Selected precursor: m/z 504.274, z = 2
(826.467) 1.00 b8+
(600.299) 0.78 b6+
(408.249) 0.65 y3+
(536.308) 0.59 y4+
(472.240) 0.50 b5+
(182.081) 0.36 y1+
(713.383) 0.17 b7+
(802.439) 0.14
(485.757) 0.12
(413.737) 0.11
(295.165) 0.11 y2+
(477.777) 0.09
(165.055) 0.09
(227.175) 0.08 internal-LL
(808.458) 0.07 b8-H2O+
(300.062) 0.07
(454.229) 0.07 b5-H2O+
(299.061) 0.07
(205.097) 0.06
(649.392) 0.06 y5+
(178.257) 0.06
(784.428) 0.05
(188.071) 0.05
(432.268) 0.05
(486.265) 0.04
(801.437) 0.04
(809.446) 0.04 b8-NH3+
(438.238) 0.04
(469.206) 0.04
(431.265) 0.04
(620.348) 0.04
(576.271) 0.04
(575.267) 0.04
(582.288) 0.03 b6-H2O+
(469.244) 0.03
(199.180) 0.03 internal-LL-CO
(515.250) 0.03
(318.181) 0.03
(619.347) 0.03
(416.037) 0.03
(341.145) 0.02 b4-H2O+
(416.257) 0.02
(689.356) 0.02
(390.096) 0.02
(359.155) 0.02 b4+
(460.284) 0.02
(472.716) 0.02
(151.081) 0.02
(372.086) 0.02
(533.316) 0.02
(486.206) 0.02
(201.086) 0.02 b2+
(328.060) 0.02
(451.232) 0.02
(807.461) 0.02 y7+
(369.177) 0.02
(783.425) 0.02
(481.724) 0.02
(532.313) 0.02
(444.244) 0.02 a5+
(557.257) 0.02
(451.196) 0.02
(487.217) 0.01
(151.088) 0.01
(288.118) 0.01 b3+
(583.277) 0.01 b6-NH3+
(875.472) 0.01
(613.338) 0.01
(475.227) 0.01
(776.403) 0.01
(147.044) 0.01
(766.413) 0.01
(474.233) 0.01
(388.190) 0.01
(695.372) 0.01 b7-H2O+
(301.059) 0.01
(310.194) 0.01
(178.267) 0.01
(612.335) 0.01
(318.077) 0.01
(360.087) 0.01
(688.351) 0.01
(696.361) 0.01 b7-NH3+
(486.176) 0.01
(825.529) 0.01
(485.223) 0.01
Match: AESALQLLY (confidence 99%)
Calculated mass: 1006.5335 Da | Share of listed intensity explained: 70% | Cleavages seen: 7 of 8 | Protein's organism: Homo sapiens | Observed mass: 1006.533 Da

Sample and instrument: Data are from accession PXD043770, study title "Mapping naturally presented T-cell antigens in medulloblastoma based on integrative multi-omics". Taxon: Homo sapiens. Recorded for this sample: material: brain tumor tissue; clinical group: medulloblastoma; extract: HLA class I immunoprecipitation (W6/32). There was no protease digestion in this experiment. The spectra come from Orbitrap Fusion Lumos, and fragmentation was by CID.